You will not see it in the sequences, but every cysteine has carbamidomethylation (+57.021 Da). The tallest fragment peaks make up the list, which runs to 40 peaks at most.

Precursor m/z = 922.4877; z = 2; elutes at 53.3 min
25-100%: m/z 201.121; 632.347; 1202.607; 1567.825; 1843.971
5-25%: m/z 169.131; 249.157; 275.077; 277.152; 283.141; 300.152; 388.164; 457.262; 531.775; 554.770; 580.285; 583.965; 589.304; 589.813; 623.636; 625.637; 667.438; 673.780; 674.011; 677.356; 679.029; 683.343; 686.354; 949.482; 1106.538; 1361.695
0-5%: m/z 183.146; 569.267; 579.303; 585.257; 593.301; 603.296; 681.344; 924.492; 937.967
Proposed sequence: YIPVEEEKLQEIEPK
Certainty: weak
Alternative assignments: n/a
Peak annotations:
| m/z | ion |
|---|---|
| 249.157 | a2 |
| 277.152 | b2 |
| 677.356 | y11-H2O^2 |
| 686.354 | y11^2 |
| 1567.825 | y13 |
| 1843.971 | parent |

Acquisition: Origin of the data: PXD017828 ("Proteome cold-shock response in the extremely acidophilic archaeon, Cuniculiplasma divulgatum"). The sample analysed here came from Cuniculiplasma divulgatum. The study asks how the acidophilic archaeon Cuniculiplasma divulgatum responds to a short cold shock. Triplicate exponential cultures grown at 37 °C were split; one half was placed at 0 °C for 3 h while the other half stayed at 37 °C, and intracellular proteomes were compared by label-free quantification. Experimental condition: strain: S5 (JCM 30642T); material: cells; medium: modified DSMZ medium 88. Protease used: trypsin.